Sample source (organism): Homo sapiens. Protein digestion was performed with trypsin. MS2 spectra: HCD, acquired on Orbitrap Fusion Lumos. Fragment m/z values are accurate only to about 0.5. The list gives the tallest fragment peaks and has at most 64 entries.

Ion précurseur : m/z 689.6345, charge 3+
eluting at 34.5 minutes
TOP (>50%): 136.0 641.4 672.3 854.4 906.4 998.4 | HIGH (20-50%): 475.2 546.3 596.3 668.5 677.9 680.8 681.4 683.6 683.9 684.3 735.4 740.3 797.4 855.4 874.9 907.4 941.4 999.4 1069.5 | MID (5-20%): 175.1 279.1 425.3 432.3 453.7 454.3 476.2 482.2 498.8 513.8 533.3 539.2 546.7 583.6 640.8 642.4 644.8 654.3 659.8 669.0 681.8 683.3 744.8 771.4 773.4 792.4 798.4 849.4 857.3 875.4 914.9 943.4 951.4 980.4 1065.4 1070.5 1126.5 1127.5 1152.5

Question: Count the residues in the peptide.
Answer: The peptide has 23 residues.

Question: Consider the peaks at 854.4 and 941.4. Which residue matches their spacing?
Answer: The observed gap, 87.0, agrees with the residue mass of serine (S), 87.0.

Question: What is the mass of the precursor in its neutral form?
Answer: From (m/z − 1.00728) × 3 we get 2065.882 Da.

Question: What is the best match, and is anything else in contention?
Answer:
- RSSGSPYGGGYGSGGGSGGYGSR | 99%

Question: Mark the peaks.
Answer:
Y immonium 136.0
y1+ 175.1
b9++ 425.3
b10++ 453.7
b5+ 475.2
y4+ 482.2
y5+ 539.2
y6+ 596.3
y7+ 683.3
b7+ 735.4
y8+ 740.3
b8+ 792.4
y9+ 797.4
y9+ iso1 798.4
b9+ 849.4
y10+ 854.4
y10+ iso1 855.4
b20++ 874.9
b10+ 906.4
b10+ iso1 907.4
y11+ 941.4
y12-H2O+ 980.4
y12+ 998.4
y12+ iso1 999.4
b11+ 1069.5
b11+ iso1 1070.5
b12+ 1126.5
b12+ iso1 1127.5